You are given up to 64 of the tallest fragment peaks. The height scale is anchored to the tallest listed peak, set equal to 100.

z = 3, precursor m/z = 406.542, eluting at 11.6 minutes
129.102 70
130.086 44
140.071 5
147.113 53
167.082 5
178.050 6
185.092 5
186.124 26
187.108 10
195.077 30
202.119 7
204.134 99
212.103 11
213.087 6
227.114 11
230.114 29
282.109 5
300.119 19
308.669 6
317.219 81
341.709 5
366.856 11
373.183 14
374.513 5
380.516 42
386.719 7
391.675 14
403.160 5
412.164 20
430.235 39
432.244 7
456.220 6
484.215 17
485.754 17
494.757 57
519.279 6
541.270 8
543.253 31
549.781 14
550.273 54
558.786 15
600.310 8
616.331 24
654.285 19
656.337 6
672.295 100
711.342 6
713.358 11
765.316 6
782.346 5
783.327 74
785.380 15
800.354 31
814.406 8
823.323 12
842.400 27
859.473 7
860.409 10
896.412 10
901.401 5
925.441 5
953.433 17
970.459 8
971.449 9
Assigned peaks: y1-H2O (129.10); y1-NH3 (130.09); y1 (147.11); int. PS-H2O (167.08); int. PS (185.09); y2-H2O (186.12); y2-NH3 (187.11); a2 (202.12); y2 (204.13); b2-H2O (212.10); b2-NH3 (213.09); b2 (230.11); int. PSD-H2O (282.11); int. PSD (300.12); y6(2+) (308.67); y3 (317.22); int. ESR (373.18); y7(2+) (386.72); y8(2+) (430.24); y4 (432.24); int. RPSD (456.22); y9-H2O(2+) (485.75); y9(2+) (494.76); y5 (519.28); y10-H2O(2+) (549.78); y10-NH3(2+) (550.27); y10(2+) (558.79); y6 (616.33); b8 (901.40)
Rank 1: TQESRPSDLGK, confident, 99%
Bond coverage: 10 of 10
Taxon: Homo sapiens
Residues the ladder does not order: none

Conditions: Derived from Homo sapiens. Sample conditions: clinical group: histologically normal; time: adult; material: CD4+ T cells; extract: basic reversed-phase peptide fractionation; method: basic reversed-phase fractionation, LTQ Orbitrap Elite; fraction: 03. Digestion of the proteins employed trypsin. The data were collected using HCD fragmentation.